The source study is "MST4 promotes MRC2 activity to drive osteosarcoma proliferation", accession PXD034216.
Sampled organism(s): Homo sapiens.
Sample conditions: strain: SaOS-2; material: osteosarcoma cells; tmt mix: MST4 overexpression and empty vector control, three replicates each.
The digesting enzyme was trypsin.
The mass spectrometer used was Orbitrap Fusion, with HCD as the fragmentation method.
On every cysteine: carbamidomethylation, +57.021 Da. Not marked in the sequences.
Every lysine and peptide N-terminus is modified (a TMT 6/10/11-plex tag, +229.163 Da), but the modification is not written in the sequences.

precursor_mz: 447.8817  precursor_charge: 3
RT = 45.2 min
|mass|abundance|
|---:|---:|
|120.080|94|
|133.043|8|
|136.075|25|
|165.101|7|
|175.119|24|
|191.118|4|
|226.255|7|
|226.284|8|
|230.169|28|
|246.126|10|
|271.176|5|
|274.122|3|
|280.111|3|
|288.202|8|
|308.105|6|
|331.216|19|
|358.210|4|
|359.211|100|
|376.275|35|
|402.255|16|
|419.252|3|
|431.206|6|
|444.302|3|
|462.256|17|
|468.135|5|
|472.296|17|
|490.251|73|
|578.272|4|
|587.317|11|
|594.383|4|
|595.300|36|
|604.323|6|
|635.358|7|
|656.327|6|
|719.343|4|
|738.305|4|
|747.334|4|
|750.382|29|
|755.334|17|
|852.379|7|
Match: EMPCFCLR
Chance of being right: 99%
Other candidates: none
Mods: only the fixed ones
Calculated mass: 1340.6242 Da
Precursor mass error: -0.7 ppm
Backbone bonds with an ion: 6 of 7
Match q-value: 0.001
Source protein: NudC domain-containing protein 1 (NUDCD1, Q96RS6)
Protein's organism: Homo sapiens
Fragment ions: 359.211 is b1 | 120.080 is imm(F) | 490.251 is b2 | 595.300 is y4 | 230.169 is tag ion | 175.119 is y1 | 331.216 is a1 | 462.256 is a2 | 755.334 is y5 | 246.126 is internal-CL-CO | 133.043 is imm(C(cam)) | 288.202 is y2 | 852.379 is y6 | 431.206 is y3-NH3 | 308.105 is internal-CF | 271.176 is y2-NH3 | 468.135 is internal-CFC | 747.334 is b4 | 719.343 is a4 | 738.305 is y5-NH3 | 578.272 is y4-NH3 | 274.122 is internal-CL | 280.111 is internal-CF-CO